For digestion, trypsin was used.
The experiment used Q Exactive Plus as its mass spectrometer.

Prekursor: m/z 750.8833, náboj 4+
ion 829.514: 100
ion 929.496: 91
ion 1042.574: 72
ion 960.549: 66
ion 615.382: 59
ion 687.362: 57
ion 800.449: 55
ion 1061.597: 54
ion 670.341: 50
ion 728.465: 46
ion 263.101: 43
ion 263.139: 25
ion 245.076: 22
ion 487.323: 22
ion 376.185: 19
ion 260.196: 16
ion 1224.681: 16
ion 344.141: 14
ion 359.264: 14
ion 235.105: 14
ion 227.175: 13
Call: KTELTNIELLDDFDEYTMTIQQVIK (99%)
Precursor mass error: -0.3 ppm
Explained intensity: 93%
Bond coverage: 12 of 24
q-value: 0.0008
Order taken from the database: K1-N6, L10-Y16, I24-K25
Assignments:
int(LL)	227.18
int(DF-CO)	235.11
int(DE)	245.08
y2	260.20
int(DF)	263.10
int(LDD)	344.14
y3	359.26
y4	487.32
y5	615.38
b6-NH3	670.34
b6	687.36
y6	728.47
b7	800.45
y7	829.51
b8	929.50
y8	960.55
b9	1042.57
y9	1061.60